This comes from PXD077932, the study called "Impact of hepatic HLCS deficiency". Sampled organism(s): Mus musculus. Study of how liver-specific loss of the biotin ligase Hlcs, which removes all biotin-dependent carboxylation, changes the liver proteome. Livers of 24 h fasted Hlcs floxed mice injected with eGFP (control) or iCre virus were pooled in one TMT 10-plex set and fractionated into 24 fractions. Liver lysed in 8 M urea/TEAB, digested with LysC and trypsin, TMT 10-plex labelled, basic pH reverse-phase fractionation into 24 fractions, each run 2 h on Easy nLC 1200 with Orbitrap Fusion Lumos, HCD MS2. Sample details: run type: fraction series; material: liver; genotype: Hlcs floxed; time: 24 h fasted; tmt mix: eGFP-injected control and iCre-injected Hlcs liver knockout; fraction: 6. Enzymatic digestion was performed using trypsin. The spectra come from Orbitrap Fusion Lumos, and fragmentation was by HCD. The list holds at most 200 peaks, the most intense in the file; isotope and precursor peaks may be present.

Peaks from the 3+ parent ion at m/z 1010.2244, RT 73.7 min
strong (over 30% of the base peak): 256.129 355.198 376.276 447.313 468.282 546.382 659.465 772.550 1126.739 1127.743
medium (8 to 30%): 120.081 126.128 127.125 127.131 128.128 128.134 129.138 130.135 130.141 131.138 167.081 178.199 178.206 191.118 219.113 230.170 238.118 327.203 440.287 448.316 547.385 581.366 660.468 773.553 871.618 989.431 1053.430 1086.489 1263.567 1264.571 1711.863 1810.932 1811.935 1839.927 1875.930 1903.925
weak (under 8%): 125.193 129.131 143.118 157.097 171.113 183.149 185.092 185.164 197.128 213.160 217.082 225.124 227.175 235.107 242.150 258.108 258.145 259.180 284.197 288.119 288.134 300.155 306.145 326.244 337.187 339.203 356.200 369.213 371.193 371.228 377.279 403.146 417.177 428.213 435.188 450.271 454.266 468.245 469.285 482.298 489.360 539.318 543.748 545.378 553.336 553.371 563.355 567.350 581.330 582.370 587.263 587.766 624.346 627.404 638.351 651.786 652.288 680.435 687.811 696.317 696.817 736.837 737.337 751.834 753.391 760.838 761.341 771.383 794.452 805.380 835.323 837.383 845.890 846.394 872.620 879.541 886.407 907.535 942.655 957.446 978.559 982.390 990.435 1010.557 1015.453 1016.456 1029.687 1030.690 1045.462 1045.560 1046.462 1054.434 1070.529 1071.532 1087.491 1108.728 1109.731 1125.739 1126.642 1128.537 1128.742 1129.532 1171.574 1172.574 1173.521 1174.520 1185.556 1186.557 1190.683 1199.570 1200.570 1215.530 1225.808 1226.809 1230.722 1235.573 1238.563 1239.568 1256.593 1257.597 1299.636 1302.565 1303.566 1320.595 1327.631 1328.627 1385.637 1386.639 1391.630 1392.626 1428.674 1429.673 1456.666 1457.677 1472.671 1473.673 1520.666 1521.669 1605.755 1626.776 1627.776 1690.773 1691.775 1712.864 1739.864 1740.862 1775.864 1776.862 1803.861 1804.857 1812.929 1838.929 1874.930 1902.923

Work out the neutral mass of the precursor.
The value is 3027.651 Da, the product of (m/z − 1.00728) and 3.

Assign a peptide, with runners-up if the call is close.
AFSEADM(+15.99)ERPLQELGLVPSAVLIVAK(+229.16), very high, 99%

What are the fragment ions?
ion	m/z
immonium F	120.081
tag reporter	126.128
tag reporter	127.125
tag reporter	127.131
tag reporter	128.128
tag reporter	128.134
tag reporter	129.131
tag reporter	129.138
tag reporter	130.135
tag reporter	130.141
tag reporter	131.138
internal LG-CO	143.118
internal PS-CO	157.097
internal PS-H2O	167.081
internal LG	171.113
internal PS	185.092
internal LV-CO	185.164
a_2	191.118
internal VP	197.128
internal LV	213.160
internal SE	217.082
b_2	219.113
internal LI	227.175
intact tag	230.170
internal FS	235.107
internal PSA-H2O	238.118
internal LQ	242.150
internal PSA	256.129
internal QE	258.108
internal SAV	258.145
internal LGL	284.197
internal SEA	288.119
b_3-H2O	288.134
internal ELG	300.155
b_3	306.145
internal VLI	326.244
internal PLQ	339.203
internal VPSA	355.198
internal VPSA iso1	356.200
internal LQE	371.193
internal SAVL	371.228
y_1	376.276
y_1 iso1	377.279
internal SEAD	403.146
b_4-H2O	417.177
internal QELG	428.213
b_4	435.188
y_2	447.313
y_2 iso1	448.316
internal PLQE	468.245
internal PSAVL	468.282
internal PSAVL iso1	469.285
y_3	546.382
y_3 iso1	547.385
internal PLQEL	581.330
internal PSAVLI	581.366
internal PSAVLI iso1	582.370
internal PLQELG	638.351
y_4	659.465
y_4 iso1	660.468
b_12(2+)	696.317
b_12(2+) iso1	696.817
b_13-H2O(2+)	751.834
b_13(2+)	760.838
b_13(2+) iso1	761.341
y_5	772.550
y_5 iso1	773.553
b_15-NH3(2+)	837.383
b_15(2+)	845.890
b_15(2+) iso1	846.394
y_6	871.618
y_6 iso1	872.620
y_7	942.655
b_9-CH4SO	989.431
b_9-CH4SO iso1	990.435
y_8	1029.687
y_8 iso1	1030.690
b_9	1053.430
b_9 iso1	1054.434
b_20-H2O(2+)	1070.529
b_10-CH4SO	1086.489
b_10-CH4SO iso1	1087.491
y_9-H2O	1108.728
y_9-H2O iso1	1109.731
y_9	1126.739
y_9 iso1	1127.743
y_9 iso2	1128.742
b_11-CH4SO	1199.570
b_11-CH4SO iso1	1200.570
y_10	1225.808
y_10 iso1	1226.809
a_11	1235.573
b_11	1263.567
b_11 iso1	1264.571
b_12-CH4SO	1327.631
b_12-CH4SO iso1	1328.627
b_12	1391.630
b_12 iso1	1392.626
b_13-CH4SO	1456.666
b_13-CH4SO iso1	1457.677
b_13	1520.666
b_13 iso1	1521.669
b_15-CH4SO	1626.776
b_15-CH4SO iso1	1627.776
b_15	1690.773
b_15 iso1	1691.775
b_16-CH4SO	1739.864
b_16-CH4SO iso1	1740.862
a_16	1775.864
a_16 iso1	1776.862
b_16	1803.861
b_16 iso1	1804.857
b_17-CH4SO	1838.929
b_17-CH4SO iso1	1839.927
a_17	1874.930
a_17 iso1	1875.930
b_17	1902.923
b_17 iso1	1903.925

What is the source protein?
UBX domain-containing protein 1 (Ubxn1, Q922Y1), residues 268 to 293.

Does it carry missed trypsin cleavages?
None.